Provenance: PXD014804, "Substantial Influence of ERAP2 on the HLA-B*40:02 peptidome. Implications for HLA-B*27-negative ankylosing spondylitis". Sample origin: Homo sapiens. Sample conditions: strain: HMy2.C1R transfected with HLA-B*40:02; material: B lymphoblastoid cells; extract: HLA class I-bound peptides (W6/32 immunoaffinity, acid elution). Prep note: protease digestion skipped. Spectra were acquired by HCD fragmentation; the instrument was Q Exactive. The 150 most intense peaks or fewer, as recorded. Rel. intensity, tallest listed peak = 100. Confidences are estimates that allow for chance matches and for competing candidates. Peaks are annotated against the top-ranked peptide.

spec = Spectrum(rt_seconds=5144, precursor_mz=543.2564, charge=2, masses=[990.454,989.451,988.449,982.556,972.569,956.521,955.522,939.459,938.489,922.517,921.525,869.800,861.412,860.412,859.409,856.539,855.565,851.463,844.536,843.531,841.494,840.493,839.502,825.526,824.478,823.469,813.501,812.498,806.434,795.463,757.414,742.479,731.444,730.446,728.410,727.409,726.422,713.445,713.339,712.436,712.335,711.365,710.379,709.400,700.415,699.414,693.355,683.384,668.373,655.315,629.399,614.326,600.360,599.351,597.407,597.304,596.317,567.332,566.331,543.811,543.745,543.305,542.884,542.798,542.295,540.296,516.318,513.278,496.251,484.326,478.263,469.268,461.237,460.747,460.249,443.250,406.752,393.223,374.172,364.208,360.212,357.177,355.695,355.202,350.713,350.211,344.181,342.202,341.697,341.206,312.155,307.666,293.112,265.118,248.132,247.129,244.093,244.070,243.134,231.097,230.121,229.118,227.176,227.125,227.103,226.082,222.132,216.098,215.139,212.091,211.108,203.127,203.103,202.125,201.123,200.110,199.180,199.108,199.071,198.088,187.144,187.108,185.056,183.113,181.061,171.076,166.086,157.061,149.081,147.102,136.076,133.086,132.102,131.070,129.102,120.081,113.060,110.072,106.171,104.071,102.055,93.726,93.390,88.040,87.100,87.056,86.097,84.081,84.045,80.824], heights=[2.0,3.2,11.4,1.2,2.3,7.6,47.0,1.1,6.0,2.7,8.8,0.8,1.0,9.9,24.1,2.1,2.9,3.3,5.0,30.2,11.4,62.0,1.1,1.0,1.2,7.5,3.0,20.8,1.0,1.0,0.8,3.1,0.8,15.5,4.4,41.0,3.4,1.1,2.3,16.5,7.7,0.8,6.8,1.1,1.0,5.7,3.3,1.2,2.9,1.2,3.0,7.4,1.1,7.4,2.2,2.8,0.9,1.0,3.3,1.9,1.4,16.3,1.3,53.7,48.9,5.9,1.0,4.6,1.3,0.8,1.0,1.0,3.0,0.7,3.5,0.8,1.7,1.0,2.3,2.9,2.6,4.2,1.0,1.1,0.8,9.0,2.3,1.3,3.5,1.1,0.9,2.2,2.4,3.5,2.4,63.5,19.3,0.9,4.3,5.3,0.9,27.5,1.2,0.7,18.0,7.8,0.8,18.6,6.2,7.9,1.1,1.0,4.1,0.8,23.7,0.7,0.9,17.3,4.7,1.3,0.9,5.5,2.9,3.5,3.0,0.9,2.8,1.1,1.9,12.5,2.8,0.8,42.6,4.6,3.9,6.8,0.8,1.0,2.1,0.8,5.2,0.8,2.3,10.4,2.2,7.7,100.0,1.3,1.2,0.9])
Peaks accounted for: 166.086 -> y1 +F; 393.223 -> y3 +AR; 540.296 -> y4 +F; 655.315 -> y5 +D; 712.335 -> y6 +G; 859.409 -> y7 +F; 988.449 -> y8 +E; 227.103 -> b2 +PE; 374.172 -> b3 +F; 199.108 -> a2; 84.045 -> E-H2O immonium; 88.040 -> D immonium; 102.055 -> E immonium; 120.081 -> F immonium; 200.110 -> a2 iso1; 713.339 -> y6 iso1; 860.412 -> y7 iso1; 861.412 -> y7 iso2; 989.451 -> y8 iso1; 990.454 -> y8 iso2
Sequence: PEFGDFARF [fairly confident, 90%]
PTMs: none
Chemical formula: C52H68N12O14
Monoisotopic mass: 1084.4978 Da
Precursor mass error: +0.4 ppm
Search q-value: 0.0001
Species: Homo sapiens
Precursor neutral mass: 1084.498 Da
Probable co-eluting peptide: NEIRTLIDL [z=2] - 132.102 -> y1; 244.093 -> b2; 247.129 -> y2; 357.177 -> b3; 360.212 -> y3; 513.278 -> b4; 614.326 -> b5; 727.409 -> b6; 730.446 -> y6; 840.493 -> b7; 843.531 -> y7; 955.522 -> b8; 972.569 -> y8